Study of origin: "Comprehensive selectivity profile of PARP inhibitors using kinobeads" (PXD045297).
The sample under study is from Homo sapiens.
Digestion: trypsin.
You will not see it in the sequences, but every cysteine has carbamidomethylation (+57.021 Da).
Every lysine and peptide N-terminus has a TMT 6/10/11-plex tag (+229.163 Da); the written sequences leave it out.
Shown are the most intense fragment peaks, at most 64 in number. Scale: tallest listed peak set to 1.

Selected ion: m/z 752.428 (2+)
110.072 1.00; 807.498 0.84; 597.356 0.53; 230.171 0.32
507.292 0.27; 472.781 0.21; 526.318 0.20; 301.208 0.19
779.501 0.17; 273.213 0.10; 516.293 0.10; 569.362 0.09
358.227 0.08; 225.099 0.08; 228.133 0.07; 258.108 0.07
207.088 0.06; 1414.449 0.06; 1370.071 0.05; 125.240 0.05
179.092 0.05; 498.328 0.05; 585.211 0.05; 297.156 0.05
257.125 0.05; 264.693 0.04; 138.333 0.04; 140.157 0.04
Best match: APQAPLHSVVQQ (confidence 0.99)
PTMs: only the fixed ones; Molecular formula: C64[13C]4H111N18[15N]O19; Intensity explained: 91%; Cleavages seen: 6 of 11; Specificity: one end was not made by the enzyme; Order not shown by the fragments: P2-Q3, P5-L6, V9-Q12
Explained peaks: 110.072 [H immonium], 207.088 [internal-HS-H2O], 225.099 [internal-HS], 228.133 [internal-VQ], 230.171 [tag ion], 257.125 [y_2-H2O], 258.108 [y_2-NH3], 273.213 [a_1], 297.156 [internal-PQA], 301.208 [b_1], 472.781 [b_7++], 498.328 [a_3], 507.292 [b_8-H2O++], 516.293 [b_8++], 526.318 [b_3], 569.362 [a_4], 597.356 [b_4], 779.501 [a_6], 807.498 [b_6]